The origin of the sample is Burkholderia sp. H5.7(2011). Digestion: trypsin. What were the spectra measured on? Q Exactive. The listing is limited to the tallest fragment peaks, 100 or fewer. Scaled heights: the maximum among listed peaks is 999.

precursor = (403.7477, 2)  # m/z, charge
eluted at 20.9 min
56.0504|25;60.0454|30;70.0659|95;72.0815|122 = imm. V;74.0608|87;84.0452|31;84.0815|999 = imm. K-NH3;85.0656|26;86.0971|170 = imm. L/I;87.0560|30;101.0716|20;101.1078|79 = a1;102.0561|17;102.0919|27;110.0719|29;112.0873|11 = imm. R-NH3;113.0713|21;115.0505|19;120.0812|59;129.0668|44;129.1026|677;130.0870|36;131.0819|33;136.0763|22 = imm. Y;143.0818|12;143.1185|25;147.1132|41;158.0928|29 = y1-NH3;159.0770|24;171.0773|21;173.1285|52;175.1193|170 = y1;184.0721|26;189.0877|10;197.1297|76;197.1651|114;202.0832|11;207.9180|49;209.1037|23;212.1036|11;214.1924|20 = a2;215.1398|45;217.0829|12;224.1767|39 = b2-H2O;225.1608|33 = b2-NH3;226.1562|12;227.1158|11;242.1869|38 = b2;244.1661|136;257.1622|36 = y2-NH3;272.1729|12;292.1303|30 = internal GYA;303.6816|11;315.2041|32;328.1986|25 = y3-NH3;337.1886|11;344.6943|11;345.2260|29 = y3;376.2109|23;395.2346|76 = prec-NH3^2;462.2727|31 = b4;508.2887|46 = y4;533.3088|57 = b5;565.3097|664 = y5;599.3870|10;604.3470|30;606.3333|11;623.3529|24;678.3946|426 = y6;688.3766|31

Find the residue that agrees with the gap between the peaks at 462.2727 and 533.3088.
Spacing 71.0361 -> alanine (A), residue mass 71.0371.

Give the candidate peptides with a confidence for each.
KLGYAVR
Confidence: 0.99

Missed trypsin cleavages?
1: after K1.

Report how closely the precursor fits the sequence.
The calculated m/z is 403.7478, so the error is -0.2 ppm.

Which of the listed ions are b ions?
b2, b4 and b5.